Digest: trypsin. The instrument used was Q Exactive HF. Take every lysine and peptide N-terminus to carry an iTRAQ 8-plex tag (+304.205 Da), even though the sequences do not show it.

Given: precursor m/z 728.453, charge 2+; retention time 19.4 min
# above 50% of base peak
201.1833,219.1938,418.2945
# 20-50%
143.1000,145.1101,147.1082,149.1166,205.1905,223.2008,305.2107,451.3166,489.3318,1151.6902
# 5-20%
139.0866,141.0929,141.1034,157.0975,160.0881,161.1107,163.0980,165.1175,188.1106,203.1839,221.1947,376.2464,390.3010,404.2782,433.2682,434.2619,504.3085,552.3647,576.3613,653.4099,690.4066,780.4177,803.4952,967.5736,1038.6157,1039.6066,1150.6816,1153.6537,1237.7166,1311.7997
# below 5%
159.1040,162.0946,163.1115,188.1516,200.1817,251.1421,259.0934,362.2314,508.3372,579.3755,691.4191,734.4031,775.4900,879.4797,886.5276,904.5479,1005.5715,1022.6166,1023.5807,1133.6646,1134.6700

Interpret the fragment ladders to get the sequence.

Precursor record: m/z 728.453 | charge 2+ | neutral mass 1454.891 Da.

y series, read from the C-terminus, starting from water plus a proton (19.018):
y1 451.3166: +432.2988 = K(+304.21)
y2 552.3647: +101.0481 = T
y3 653.4099: +101.0452 = T
y 967.5736: +314.1637 = residues left unassigned
y 1038.6157: +71.0421 = A
End of the y ladder to MH+: 417.28 = L/I with the terminal +304.21

b series from the N-terminal end, starting value H+ (1.007):
b1 418.2945: +417.2872 = L/I with the terminal +304.21
b2 489.3318: +71.0373 = A
b3 576.3613: +87.0295 = S
b4 690.4066: +114.0453 = N
b5 803.4952: +113.0886 = L/I
b6 904.5479: +101.0527 = T
The whole peptide (MH+ - H2O) lies 533.34 above the last b ion, matching a gap consistent with K(+304.21) + T

LASNLTTK matches; calculated mass 1454.892 Da. These steps cannot tell L from I.

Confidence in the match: very high
Peak labels: y1 (451.3166), y2 (552.3647), y3 (653.4099), y6 (967.5736), y7 (1038.6157), b1 (418.2945), b2 (489.3318), b3 (576.3613), b4 (690.4066), b5 (803.4952), b6 (904.5479), b7 (1005.5715), b6-H2O (886.5276), a1 (390.3010), a5 (775.4900), intact tag (305.2107)
Likely also present: GAAFEVAGK (2+, m/z 729.43): b2 (433.2682), b3 (504.3085), y2 (508.3372), y3 (579.3755), b5 (780.4177), b6 (879.4797)